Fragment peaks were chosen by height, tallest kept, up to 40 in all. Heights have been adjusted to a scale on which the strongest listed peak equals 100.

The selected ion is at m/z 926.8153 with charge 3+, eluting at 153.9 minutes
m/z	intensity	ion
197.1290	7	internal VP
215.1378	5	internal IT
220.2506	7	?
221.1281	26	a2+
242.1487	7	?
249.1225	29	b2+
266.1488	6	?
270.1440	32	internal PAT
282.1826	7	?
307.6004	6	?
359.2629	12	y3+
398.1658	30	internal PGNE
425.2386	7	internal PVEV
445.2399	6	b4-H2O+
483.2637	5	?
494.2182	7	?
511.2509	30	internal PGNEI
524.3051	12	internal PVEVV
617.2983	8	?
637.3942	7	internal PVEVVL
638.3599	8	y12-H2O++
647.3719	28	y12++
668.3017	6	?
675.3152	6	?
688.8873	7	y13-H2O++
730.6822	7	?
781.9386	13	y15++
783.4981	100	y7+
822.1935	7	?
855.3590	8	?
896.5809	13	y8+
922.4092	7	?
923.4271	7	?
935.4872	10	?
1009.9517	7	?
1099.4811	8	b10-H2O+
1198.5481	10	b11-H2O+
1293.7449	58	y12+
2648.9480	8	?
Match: TFITSDFM[+15.9949]TGVPATPGNEIPVEVVLK - 0.60; something unlisted - 0.40
Measured neutral mass: 2777.424 Da

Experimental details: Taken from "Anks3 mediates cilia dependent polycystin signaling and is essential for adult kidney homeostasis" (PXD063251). The sample originates from Mus musculus. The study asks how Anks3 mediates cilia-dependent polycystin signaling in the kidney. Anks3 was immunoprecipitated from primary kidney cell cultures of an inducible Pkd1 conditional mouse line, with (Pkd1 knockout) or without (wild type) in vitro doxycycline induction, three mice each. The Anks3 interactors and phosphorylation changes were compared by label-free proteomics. Sample conditions: strain: Pkd1 flox/flox; Pax8rtTA; TetOCre; material: primary kidney cell culture; extract: anti-Anks3 immunoprecipitate, 75 kDa gel band. Digested with trypsin. Source instrument: Q Exactive Plus.